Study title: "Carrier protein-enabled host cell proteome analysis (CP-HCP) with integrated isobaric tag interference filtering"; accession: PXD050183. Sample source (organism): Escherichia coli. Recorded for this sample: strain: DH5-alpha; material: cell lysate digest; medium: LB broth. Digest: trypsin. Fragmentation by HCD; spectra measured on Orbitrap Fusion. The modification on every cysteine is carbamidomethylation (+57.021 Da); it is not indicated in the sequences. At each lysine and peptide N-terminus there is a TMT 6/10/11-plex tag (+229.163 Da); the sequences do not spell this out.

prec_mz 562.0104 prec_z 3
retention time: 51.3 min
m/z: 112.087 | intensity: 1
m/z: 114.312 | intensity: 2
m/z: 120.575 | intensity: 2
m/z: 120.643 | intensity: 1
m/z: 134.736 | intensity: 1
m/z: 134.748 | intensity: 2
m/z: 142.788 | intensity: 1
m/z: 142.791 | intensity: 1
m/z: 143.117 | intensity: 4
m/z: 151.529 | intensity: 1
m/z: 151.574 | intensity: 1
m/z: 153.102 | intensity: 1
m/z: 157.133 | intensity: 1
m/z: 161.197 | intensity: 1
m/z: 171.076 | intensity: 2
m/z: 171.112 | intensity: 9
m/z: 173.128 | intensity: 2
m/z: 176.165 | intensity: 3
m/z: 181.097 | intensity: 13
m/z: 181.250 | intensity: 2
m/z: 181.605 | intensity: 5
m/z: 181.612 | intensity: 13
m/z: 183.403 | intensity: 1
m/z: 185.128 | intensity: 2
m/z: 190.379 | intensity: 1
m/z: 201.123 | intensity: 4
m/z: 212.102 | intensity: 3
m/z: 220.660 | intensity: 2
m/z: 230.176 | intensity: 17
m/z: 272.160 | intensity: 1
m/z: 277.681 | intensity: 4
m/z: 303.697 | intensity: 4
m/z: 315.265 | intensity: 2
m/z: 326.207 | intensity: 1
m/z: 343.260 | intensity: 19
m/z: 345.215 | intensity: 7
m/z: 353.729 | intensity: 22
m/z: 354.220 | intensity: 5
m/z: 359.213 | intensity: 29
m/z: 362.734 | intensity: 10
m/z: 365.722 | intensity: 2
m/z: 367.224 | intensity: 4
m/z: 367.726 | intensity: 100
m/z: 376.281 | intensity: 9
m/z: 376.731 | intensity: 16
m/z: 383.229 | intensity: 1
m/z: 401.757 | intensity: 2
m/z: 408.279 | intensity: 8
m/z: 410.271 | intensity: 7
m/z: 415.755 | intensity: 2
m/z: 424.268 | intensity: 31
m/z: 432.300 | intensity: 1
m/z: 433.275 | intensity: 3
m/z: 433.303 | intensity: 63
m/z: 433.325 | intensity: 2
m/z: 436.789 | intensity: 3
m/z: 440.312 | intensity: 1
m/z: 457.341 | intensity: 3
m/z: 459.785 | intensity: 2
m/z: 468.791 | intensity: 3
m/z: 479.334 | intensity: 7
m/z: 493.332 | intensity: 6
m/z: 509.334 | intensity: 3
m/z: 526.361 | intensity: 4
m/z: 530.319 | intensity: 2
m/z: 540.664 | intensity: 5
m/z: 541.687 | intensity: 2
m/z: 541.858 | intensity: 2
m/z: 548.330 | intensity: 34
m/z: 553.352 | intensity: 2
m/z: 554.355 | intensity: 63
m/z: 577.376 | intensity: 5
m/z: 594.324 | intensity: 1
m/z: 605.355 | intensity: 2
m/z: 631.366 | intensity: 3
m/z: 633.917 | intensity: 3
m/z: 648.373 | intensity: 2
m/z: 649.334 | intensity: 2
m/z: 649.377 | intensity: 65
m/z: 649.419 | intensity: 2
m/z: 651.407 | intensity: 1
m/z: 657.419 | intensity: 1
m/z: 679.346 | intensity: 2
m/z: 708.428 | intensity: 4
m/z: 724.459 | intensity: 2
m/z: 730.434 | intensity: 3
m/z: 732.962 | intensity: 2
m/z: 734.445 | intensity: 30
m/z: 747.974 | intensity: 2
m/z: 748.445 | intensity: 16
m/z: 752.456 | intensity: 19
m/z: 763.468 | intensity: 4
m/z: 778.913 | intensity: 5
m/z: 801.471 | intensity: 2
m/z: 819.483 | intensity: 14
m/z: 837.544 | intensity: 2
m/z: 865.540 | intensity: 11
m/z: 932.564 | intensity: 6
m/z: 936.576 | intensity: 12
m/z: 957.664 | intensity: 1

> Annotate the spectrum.
y4 (649.377) | y2 (433.303) | b3 (554.355) | y3 (548.330) | b5-H2O (734.445) | b5 (752.456) | b1 (343.260) | y5 (748.445) | y6 (819.483) | b7 (936.576) | b6 (865.540) | y1 (376.281) | int(AV) (171.112) | y7 (932.564) | int(AV-CO) (143.117) | a3 (526.361) | int(VT) (201.123) | y5-H2O (730.434) | y4-H2O (631.366) | y3-H2O (530.319) | a6 (837.544) | a1 (315.265) | a5 (724.459) | y5-H2O^2 (365.722) | int(VT-CO) (173.128) | int(LA) (185.128) | y6-H2O (801.471) | int(LA-CO) (157.133) | b2 (440.312) | b4 (651.407) | int(PTLA) (383.229)

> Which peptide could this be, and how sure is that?
LPNPTLAVTDGK
Confidence in the match: confident

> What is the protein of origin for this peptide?
Protein YecM (yecM, P52007), residues 157 to 168.

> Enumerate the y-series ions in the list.
y1, y2, y3, y4, y5, y6 and y7.

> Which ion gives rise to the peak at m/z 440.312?
The peak at m/z 440.312 comes from b2, that is, the first 2 residues (LP), charge 1+.